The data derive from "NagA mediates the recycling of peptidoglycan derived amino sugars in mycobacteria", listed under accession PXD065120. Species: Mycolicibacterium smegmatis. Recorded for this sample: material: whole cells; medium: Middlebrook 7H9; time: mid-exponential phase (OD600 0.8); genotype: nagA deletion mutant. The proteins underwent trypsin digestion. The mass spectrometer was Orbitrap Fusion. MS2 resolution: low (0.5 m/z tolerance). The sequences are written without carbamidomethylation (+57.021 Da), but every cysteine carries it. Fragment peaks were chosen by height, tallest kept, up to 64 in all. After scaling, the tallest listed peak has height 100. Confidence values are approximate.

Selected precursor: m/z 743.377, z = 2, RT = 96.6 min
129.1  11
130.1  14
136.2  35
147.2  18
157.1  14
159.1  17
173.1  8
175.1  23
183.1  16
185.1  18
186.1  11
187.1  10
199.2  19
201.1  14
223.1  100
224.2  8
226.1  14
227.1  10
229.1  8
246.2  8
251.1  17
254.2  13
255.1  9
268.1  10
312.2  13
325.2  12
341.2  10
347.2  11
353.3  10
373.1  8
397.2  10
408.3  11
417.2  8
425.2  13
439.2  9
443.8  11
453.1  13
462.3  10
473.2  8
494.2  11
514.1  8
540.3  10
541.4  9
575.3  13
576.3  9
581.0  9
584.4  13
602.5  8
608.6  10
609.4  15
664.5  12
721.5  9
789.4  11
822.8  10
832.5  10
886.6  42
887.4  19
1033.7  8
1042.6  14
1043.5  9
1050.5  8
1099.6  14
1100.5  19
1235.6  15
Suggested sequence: SYSDFPTILDSIK (firm)
PTMs: none
Molecular formula: C68H104N14O23
Matched intensity: 40%
Bonds covered: 8 of 12
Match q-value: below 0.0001
Source protein: Metallo-beta-lactamase family protein (MSMEG_4342, A0R0C8)
Position in protein: 161-173
Residues whose order the peaks leave open: S1-Y2, S3-D4, T7-I8, S11-I12
Identified fragments:
223.1  a2
886.6  y8
136.2  immonium Y
887.4  y8 iso1
147.2  y1
251.1  b2
1235.6  y11
130.1  y1-17
453.1  b4
575.3  y5
425.2  a4
347.2  y3
443.8  y8^2
789.4  y7
129.1  y1-18
462.3  y4
1033.7  y9